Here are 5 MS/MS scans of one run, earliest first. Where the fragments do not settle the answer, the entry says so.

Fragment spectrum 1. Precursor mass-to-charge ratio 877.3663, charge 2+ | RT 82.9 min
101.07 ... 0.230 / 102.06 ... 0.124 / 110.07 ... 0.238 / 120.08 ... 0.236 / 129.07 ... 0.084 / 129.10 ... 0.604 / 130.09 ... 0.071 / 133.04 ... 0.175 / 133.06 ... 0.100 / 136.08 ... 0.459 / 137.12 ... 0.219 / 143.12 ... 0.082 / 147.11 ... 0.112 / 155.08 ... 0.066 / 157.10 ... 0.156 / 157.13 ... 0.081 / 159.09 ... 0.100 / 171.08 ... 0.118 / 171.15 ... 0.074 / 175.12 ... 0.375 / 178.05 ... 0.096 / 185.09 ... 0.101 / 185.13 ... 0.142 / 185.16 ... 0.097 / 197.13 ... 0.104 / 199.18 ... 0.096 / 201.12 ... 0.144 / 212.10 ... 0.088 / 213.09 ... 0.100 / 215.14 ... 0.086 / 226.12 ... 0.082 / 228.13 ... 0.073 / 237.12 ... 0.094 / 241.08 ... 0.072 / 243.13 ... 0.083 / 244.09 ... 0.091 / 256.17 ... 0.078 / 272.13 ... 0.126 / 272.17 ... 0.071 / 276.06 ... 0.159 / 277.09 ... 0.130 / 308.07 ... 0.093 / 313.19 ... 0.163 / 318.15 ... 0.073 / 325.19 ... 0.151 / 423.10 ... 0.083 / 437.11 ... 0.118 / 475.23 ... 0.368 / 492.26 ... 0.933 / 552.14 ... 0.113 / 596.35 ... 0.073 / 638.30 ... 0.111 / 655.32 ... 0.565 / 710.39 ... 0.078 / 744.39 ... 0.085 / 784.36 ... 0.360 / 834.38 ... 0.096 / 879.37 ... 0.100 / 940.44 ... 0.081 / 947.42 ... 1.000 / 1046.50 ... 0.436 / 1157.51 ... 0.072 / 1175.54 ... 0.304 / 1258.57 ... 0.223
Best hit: GVDC[Carbamidomethyl]M[Oxidation]EVYEYPGYR [0.99]
Annotated peaks:
101.07 ... 0.230 "?" / 102.06 ... 0.124 "Imm-E" / 110.07 ... 0.238 "?" / 120.08 ... 0.236 "?" / 129.07 ... 0.084 "?" / 129.10 ... 0.604 "a2+" / 130.09 ... 0.071 "?" / 133.04 ... 0.175 "Imm-C(cam)" / 133.06 ... 0.100 "?" / 136.08 ... 0.459 "Imm-Y" / 137.12 ... 0.219 "?" / 143.12 ... 0.082 "?" / 147.11 ... 0.112 "?" / 155.08 ... 0.066 "int PG" / 157.10 ... 0.156 "b2+" / 157.13 ... 0.081 "?" / 159.09 ... 0.100 "?" / 171.08 ... 0.118 "?" / 171.15 ... 0.074 "?" / 175.12 ... 0.375 "y1+" / 178.05 ... 0.096 "?" / 185.09 ... 0.101 "?" / 185.13 ... 0.142 "?" / 185.16 ... 0.097 "?" / 197.13 ... 0.104 "?" / 199.18 ... 0.096 "?" / 201.12 ... 0.144 "?" / 212.10 ... 0.088 "?" / 213.09 ... 0.100 "?" / 215.14 ... 0.086 "?" / 226.12 ... 0.082 "?" / 228.13 ... 0.073 "?" / 237.12 ... 0.094 "?" / 241.08 ... 0.072 "?" / 243.13 ... 0.083 "?" / 244.09 ... 0.091 "?" / 256.17 ... 0.078 "?" / 272.13 ... 0.126 "b3+" / 272.17 ... 0.071 "?" / 276.06 ... 0.159 "int DC[Carbamidomethyl]" / 277.09 ... 0.130 "int M[Oxidation]E" / 308.07 ... 0.093 "int C[Carbamidomethyl]M[Oxidation]" / 313.19 ... 0.163 "?" / 318.15 ... 0.073 "int YPG" / 325.19 ... 0.151 "?" / 423.10 ... 0.083 "int DC[Carbamidomethyl]M[Oxidation]" / 437.11 ... 0.118 "int C[Carbamidomethyl]M[Oxidation]E" / 475.23 ... 0.368 "y4-NH3+" / 492.26 ... 0.933 "y4+" / 552.14 ... 0.113 "int DC[Carbamidomethyl]M[Oxidation]E" / 596.35 ... 0.073 "?" / 638.30 ... 0.111 "?" / 655.32 ... 0.565 "y5+" / 710.39 ... 0.078 "?" / 744.39 ... 0.085 "?" / 784.36 ... 0.360 "y6+" / 834.38 ... 0.096 "?" / 879.37 ... 0.100 "?" / 940.44 ... 0.081 "?" / 947.42 ... 1.000 "y7+" / 1046.50 ... 0.436 "y8+" / 1157.51 ... 0.072 "?" / 1175.54 ... 0.304 "y9+" / 1258.57 ... 0.223 "y10-CH4SO+"

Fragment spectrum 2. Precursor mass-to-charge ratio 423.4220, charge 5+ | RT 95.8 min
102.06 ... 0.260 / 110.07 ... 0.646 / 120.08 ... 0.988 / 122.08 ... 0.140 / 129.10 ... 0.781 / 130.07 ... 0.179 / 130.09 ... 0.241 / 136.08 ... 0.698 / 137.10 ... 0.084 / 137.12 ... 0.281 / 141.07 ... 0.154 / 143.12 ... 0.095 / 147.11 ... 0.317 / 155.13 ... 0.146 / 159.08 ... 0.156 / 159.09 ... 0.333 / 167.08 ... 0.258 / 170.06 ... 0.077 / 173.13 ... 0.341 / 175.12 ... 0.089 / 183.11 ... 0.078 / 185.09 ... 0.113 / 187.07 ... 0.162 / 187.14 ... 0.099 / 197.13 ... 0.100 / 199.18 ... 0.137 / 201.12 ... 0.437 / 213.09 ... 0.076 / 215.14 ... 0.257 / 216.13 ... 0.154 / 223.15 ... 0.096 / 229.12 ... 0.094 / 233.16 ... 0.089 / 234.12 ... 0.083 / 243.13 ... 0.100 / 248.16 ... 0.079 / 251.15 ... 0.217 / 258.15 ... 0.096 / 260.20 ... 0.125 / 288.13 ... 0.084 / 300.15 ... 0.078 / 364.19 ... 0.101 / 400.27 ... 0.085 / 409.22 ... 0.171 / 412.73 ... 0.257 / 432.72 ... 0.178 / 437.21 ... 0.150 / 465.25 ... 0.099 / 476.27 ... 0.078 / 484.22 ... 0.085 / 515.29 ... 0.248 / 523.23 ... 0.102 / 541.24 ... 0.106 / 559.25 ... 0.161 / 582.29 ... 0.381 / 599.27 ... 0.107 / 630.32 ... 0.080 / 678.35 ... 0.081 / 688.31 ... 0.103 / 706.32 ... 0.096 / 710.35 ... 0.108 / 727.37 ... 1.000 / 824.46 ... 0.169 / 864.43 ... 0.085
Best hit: EMSKTFIIGELHPDDRPK [0.90]
Annotated peaks:
102.06 ... 0.260 "a1+" / 110.07 ... 0.646 "Imm-H" / 120.08 ... 0.988 "Imm-F" / 122.08 ... 0.140 "?" / 129.10 ... 0.781 "y1-H2O+" / 130.07 ... 0.179 "?" / 130.09 ... 0.241 "y1-NH3+" / 136.08 ... 0.698 "?" / 137.10 ... 0.084 "?" / 137.12 ... 0.281 "?" / 141.07 ... 0.154 "?" / 143.12 ... 0.095 "?" / 147.11 ... 0.317 "y1+" / 155.13 ... 0.146 "?" / 159.08 ... 0.156 "?" / 159.09 ... 0.333 "?" / 167.08 ... 0.258 "?" / 170.06 ... 0.077 "?" / 173.13 ... 0.341 "?" / 175.12 ... 0.089 "?" / 183.11 ... 0.078 "?" / 185.09 ... 0.113 "?" / 187.07 ... 0.162 "?" / 187.14 ... 0.099 "?" / 197.13 ... 0.100 "?" / 199.18 ... 0.137 "?" / 201.12 ... 0.437 "?" / 213.09 ... 0.076 "?" / 215.14 ... 0.257 "?" / 216.13 ... 0.154 "?" / 223.15 ... 0.096 "?" / 229.12 ... 0.094 "?" / 233.16 ... 0.089 "?" / 234.12 ... 0.083 "?" / 243.13 ... 0.100 "?" / 248.16 ... 0.079 "?" / 251.15 ... 0.217 "?" / 258.15 ... 0.096 "y4++" / 260.20 ... 0.125 "?" / 288.13 ... 0.084 "?" / 300.15 ... 0.078 "int IGE" / 364.19 ... 0.101 "y6++" / 400.27 ... 0.085 "y3+" / 409.22 ... 0.171 "?" / 412.73 ... 0.257 "?" / 432.72 ... 0.178 "y7++" / 437.21 ... 0.150 "int GELH" / 465.25 ... 0.099 "?" / 476.27 ... 0.078 "?" / 484.22 ... 0.085 "int PDDR" / 515.29 ... 0.248 "y4+" / 523.23 ... 0.102 "?" / 541.24 ... 0.106 "?" / 559.25 ... 0.161 "b5-H2O+" / 582.29 ... 0.381 "y10++" / 599.27 ... 0.107 "?" / 630.32 ... 0.080 "y5+" / 678.35 ... 0.081 "?" / 688.31 ... 0.103 "?" / 706.32 ... 0.096 "b6-H2O+" / 710.35 ... 0.108 "y6-NH3+" / 727.37 ... 1.000 "y6+" / 824.46 ... 0.169 "?" / 864.43 ... 0.085 "y7+"

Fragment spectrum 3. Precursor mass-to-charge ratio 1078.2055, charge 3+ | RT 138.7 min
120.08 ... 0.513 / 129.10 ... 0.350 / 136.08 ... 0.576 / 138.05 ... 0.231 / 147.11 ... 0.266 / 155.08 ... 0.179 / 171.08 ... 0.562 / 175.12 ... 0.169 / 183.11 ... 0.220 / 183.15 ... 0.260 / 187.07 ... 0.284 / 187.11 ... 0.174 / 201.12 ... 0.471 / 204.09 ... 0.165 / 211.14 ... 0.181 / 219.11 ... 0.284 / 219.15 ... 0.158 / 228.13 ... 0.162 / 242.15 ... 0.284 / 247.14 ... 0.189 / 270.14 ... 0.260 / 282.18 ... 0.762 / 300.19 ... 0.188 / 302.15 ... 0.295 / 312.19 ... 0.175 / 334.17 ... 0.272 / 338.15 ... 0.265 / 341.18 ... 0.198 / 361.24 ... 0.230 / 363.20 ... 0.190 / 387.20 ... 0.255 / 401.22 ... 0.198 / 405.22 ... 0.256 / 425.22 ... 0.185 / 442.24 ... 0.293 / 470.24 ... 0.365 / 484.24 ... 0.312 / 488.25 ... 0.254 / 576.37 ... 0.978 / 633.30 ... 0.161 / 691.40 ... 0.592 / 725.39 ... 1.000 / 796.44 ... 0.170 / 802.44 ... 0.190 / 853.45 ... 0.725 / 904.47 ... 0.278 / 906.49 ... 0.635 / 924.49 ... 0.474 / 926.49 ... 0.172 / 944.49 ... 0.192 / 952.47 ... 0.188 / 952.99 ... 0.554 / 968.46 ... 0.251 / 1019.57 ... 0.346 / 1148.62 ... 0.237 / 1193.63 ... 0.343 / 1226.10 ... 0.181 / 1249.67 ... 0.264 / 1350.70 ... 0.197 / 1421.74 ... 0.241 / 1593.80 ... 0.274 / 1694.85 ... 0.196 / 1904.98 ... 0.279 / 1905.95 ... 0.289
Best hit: ISVFATYSSGEGEPLTGDATTELSQDSKTLK [0.99]
Annotated peaks:
120.08 ... 0.513 "Imm-F" / 129.10 ... 0.350 "y1-H2O+" / 136.08 ... 0.576 "Imm-Y" / 138.05 ... 0.231 "?" / 147.11 ... 0.266 "y1+" / 155.08 ... 0.179 "?" / 171.08 ... 0.562 "?" / 175.12 ... 0.169 "?" / 183.11 ... 0.220 "b2-H2O+" / 183.15 ... 0.260 "int PL-CO" / 187.07 ... 0.284 "int GE" / 187.11 ... 0.174 "int SV" / 201.12 ... 0.471 "b2+" / 204.09 ... 0.165 "?" / 211.14 ... 0.181 "int PL" / 219.11 ... 0.284 "int FA" / 219.15 ... 0.158 "int VF-CO" / 228.13 ... 0.162 "?" / 242.15 ... 0.284 "?" / 247.14 ... 0.189 "int VF" / 270.14 ... 0.260 "?" / 282.18 ... 0.762 "b3-H2O+" / 300.19 ... 0.188 "b3+" / 302.15 ... 0.295 "?" / 312.19 ... 0.175 "int PLT" / 334.17 ... 0.272 "int SVF" / 338.15 ... 0.265 "?" / 341.18 ... 0.198 "?" / 361.24 ... 0.230 "y3+" / 363.20 ... 0.190 "?" / 387.20 ... 0.255 "?" / 401.22 ... 0.198 "?" / 405.22 ... 0.256 "int SVFA" / 425.22 ... 0.185 "?" / 442.24 ... 0.293 "?" / 470.24 ... 0.365 "?" / 484.24 ... 0.312 "int PLTGD" / 488.25 ... 0.254 "?" / 576.37 ... 0.978 "y5+" / 633.30 ... 0.161 "?" / 691.40 ... 0.592 "y6+" / 725.39 ... 1.000 "?" / 796.44 ... 0.170 "?" / 802.44 ... 0.190 "y7-NH3+" / 853.45 ... 0.725 "?" / 904.47 ... 0.278 "y17++" / 906.49 ... 0.635 "y8+" / 924.49 ... 0.474 "?" / 926.49 ... 0.172 "?" / 944.49 ... 0.192 "?" / 952.47 ... 0.188 "?" / 952.99 ... 0.554 "y18++" / 968.46 ... 0.251 "?" / 1019.57 ... 0.346 "y9+" / 1148.62 ... 0.237 "y10+" / 1193.63 ... 0.343 "?" / 1226.10 ... 0.181 "y24++" / 1249.67 ... 0.264 "y11+" / 1350.70 ... 0.197 "?" / 1421.74 ... 0.241 "y13+" / 1593.80 ... 0.274 "y15+" / 1694.85 ... 0.196 "y16+" / 1904.98 ... 0.279 "y18+" / 1905.95 ... 0.289 "?"

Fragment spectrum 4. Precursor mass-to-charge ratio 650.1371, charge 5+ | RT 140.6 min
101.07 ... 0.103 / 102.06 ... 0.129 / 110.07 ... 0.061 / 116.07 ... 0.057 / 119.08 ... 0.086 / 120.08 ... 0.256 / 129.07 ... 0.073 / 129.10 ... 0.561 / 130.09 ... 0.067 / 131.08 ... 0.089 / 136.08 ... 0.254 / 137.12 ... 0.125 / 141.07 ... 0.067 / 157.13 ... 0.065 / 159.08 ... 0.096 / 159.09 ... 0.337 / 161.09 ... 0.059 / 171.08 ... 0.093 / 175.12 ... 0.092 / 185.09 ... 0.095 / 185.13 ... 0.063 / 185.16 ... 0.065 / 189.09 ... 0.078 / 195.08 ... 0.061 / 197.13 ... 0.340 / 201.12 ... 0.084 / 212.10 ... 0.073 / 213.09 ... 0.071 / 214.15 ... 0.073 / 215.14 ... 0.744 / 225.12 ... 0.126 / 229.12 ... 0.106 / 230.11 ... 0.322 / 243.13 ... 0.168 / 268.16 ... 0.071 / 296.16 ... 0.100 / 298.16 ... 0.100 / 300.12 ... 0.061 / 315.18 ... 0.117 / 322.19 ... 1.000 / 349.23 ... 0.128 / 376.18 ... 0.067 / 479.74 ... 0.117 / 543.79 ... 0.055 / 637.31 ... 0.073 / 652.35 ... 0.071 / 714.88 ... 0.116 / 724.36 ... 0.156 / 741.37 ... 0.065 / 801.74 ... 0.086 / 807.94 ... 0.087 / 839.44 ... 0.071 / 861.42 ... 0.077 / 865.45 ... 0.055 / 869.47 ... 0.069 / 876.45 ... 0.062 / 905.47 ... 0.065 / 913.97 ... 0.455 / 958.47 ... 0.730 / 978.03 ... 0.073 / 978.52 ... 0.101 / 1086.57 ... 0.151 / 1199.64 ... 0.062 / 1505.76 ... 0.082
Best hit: ELASTTQIDFWKPDSVTQIKPHSTVDFR [0.99]
Annotated peaks:
101.07 ... 0.103 "Imm-Q" / 102.06 ... 0.129 "a1+" / 110.07 ... 0.061 "Imm-H" / 116.07 ... 0.057 "?" / 119.08 ... 0.086 "?" / 120.08 ... 0.256 "Imm-F" / 129.07 ... 0.073 "?" / 129.10 ... 0.561 "?" / 130.09 ... 0.067 "?" / 131.08 ... 0.089 "int AS-CO" / 136.08 ... 0.254 "?" / 137.12 ... 0.125 "?" / 141.07 ... 0.067 "int AS-H2O" / 157.13 ... 0.065 "int LA-CO" / 159.08 ... 0.096 "int AS" / 159.09 ... 0.337 "Imm-W" / 161.09 ... 0.059 "int ST-CO" / 171.08 ... 0.093 "int ST-H2O" / 175.12 ... 0.092 "y1+" / 185.09 ... 0.095 "int PD-CO" / 185.13 ... 0.063 "int LA" / 185.16 ... 0.065 "?" / 189.09 ... 0.078 "int ST" / 195.08 ... 0.061 "?" / 197.13 ... 0.340 "?" / 201.12 ... 0.084 "int VT" / 212.10 ... 0.073 "int TQ-H2O" / 213.09 ... 0.071 "int PD" / 214.15 ... 0.073 "?" / 215.14 ... 0.744 "a2+" / 225.12 ... 0.126 "b2-H2O+" / 229.12 ... 0.106 "int ID" / 230.11 ... 0.322 "int TQ" / 243.13 ... 0.168 "b2+" / 268.16 ... 0.071 "?" / 296.16 ... 0.100 "b3-H2O+" / 298.16 ... 0.100 "?" / 300.12 ... 0.061 "int PDS" / 315.18 ... 0.117 "int WK" / 322.19 ... 1.000 "y2+" / 349.23 ... 0.128 "?" / 376.18 ... 0.067 "int IDF" / 479.74 ... 0.117 "y8++" / 543.79 ... 0.055 "y9++" / 637.31 ... 0.073 "?" / 652.35 ... 0.071 "y17+++" / 714.88 ... 0.116 "y12++" / 724.36 ... 0.156 "y6+" / 741.37 ... 0.065 "?" / 801.74 ... 0.086 "y20+++" / 807.94 ... 0.087 "y14++" / 839.44 ... 0.071 "y21+++" / 861.42 ... 0.077 "y7+" / 865.45 ... 0.055 "y15++" / 869.47 ... 0.069 "?" / 876.45 ... 0.062 "?" / 905.47 ... 0.065 "y16-NH3++" / 913.97 ... 0.455 "y16++" / 958.47 ... 0.730 "y8+" / 978.03 ... 0.073 "y17++" / 978.52 ... 0.101 "y17++ 13C" / 1086.57 ... 0.151 "y9+" / 1199.64 ... 0.062 "y10+" / 1505.76 ... 0.082 "?"

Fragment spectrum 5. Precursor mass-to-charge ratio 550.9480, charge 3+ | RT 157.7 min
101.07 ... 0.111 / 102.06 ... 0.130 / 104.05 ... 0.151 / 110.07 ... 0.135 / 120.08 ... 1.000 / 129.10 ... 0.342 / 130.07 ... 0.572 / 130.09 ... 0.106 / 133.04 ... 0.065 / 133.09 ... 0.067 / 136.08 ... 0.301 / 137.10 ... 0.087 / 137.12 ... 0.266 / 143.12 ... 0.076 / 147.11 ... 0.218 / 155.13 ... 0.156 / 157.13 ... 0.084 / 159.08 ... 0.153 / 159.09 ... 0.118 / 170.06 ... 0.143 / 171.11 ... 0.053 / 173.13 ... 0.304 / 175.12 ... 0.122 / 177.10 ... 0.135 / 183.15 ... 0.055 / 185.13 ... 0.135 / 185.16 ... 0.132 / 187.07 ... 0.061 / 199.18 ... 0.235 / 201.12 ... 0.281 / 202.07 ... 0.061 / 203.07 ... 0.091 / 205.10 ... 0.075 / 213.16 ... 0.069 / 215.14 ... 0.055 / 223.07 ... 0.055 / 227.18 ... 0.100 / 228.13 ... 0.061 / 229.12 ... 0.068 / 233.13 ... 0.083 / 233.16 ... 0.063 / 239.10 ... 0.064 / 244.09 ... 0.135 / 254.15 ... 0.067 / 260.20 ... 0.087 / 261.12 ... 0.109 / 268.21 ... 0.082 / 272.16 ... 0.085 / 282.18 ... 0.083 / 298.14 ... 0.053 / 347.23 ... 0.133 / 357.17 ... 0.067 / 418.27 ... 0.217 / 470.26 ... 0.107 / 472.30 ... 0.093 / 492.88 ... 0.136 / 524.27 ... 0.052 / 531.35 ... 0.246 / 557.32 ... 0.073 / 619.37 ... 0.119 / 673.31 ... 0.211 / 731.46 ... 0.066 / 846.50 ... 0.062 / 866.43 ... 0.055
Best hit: KDLN[Deamidated]SDMDSILASLK [0.55]; alternatively KDLNSDMDSILASLK via the M+1 peak [0.45]
Annotated peaks for the first candidate:
101.07 ... 0.111 "?" / 102.06 ... 0.130 "?" / 104.05 ... 0.151 "Imm-M" / 110.07 ... 0.135 "?" / 120.08 ... 1.000 "?" / 129.10 ... 0.342 "y1-H2O+" / 130.07 ... 0.572 "?" / 130.09 ... 0.106 "y1-NH3+" / 133.04 ... 0.065 "?" / 133.09 ... 0.067 "?" / 136.08 ... 0.301 "?" / 137.10 ... 0.087 "?" / 137.12 ... 0.266 "?" / 143.12 ... 0.076 "?" / 147.11 ... 0.218 "y1+" / 155.13 ... 0.156 "?" / 157.13 ... 0.084 "?" / 159.08 ... 0.153 "?" / 159.09 ... 0.118 "?" / 170.06 ... 0.143 "?" / 171.11 ... 0.053 "?" / 173.13 ... 0.304 "?" / 175.12 ... 0.122 "?" / 177.10 ... 0.135 "?" / 183.15 ... 0.055 "?" / 185.13 ... 0.135 "?" / 185.16 ... 0.132 "?" / 187.07 ... 0.061 "?" / 199.18 ... 0.235 "?" / 201.12 ... 0.281 "y4-NH3++" / 202.07 ... 0.061 "?" / 203.07 ... 0.091 "?" / 205.10 ... 0.075 "?" / 213.16 ... 0.069 "?" / 215.14 ... 0.055 "?" / 223.07 ... 0.055 "?" / 227.18 ... 0.100 "?" / 228.13 ... 0.061 "?" / 229.12 ... 0.068 "?" / 233.13 ... 0.083 "?" / 233.16 ... 0.063 "?" / 239.10 ... 0.064 "?" / 244.09 ... 0.135 "?" / 254.15 ... 0.067 "?" / 260.20 ... 0.087 "y2+" / 261.12 ... 0.109 "?" / 268.21 ... 0.082 "?" / 272.16 ... 0.085 "?" / 282.18 ... 0.083 "?" / 298.14 ... 0.053 "?" / 347.23 ... 0.133 "y3+" / 357.17 ... 0.067 "?" / 418.27 ... 0.217 "y4+" / 470.26 ... 0.107 "?" / 472.30 ... 0.093 "?" / 492.88 ... 0.136 "?" / 524.27 ... 0.052 "?" / 531.35 ... 0.246 "y5+" / 557.32 ... 0.073 "?" / 619.37 ... 0.119 "?" / 673.31 ... 0.211 "?" / 731.46 ... 0.066 "y7+" / 846.50 ... 0.062 "y8+" / 866.43 ... 0.055 "?"

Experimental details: The sample material stems from Homo sapiens. Recorded for this sample: material: breast tumour tissue (FFPE) spiked with super-SILAC mix. Proteins were proteolysed with trypsin. How were the ions fragmented? By HCD.